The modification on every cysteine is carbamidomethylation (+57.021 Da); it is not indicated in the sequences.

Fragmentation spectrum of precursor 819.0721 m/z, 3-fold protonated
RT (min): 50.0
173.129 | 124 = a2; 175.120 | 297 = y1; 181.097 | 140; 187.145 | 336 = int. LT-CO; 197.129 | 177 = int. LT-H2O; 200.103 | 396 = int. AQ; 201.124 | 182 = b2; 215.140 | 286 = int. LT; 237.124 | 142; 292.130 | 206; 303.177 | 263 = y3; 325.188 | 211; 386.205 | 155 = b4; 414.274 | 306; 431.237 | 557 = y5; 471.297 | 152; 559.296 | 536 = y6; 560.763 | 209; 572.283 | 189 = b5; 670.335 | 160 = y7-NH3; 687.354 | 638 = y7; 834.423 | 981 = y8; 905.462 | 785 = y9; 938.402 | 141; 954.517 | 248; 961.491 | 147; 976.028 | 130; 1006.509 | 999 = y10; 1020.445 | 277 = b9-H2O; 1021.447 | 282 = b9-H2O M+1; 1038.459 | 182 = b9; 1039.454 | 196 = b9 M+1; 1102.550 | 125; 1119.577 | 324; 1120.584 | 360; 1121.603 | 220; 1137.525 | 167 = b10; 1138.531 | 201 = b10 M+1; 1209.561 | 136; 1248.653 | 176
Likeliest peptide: LSGQWSDYTVAQLTAFQQGAGAR
Estimated confidence: 0.99
Mods: none | Calculated monoisotopic mass: 2454.1928 Da | Precursor error: +0.7 ppm | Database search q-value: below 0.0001

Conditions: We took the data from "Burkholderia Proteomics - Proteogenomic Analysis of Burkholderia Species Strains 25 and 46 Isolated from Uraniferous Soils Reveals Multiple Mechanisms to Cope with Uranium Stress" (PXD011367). Organism(s): Burkholderia sp. H5.7(2011). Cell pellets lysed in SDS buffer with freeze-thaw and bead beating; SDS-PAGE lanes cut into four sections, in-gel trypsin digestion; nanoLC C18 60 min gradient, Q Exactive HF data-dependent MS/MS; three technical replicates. Proteolysis was carried out with trypsin.